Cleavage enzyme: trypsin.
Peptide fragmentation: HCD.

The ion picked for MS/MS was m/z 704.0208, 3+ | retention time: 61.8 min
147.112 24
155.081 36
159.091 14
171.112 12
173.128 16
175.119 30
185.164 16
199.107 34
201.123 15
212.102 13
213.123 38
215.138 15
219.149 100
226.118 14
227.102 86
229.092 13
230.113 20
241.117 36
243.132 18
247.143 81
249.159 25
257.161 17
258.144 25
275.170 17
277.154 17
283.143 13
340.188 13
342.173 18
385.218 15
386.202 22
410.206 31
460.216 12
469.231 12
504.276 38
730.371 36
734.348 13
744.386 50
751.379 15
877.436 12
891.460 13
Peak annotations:
219.149,a2
247.143,b2
504.276,y4
730.371,y6
410.206,b3
258.144,y2-NH3
147.112,y1
386.202,y3-NH3
342.173,internal LGGN
257.161,y2-H2O
275.170,y2
385.218,y3-H2O
751.379,b7
229.092,internal GGN
734.348,b7-NH3
877.436,y7
Peptide matches:
- VFYLGGNPE(+14.02)IEFPETQQK [outside chance, 15%]
- VFYLGGNPEIE(+14.02)FPETQQK [outside chance, 15%]
- VFYLGGNPEIEFPE(+14.02)TQQK [outside chance, 10%]
The fragments leave the site open.
Measured neutral mass: 2109.041 Da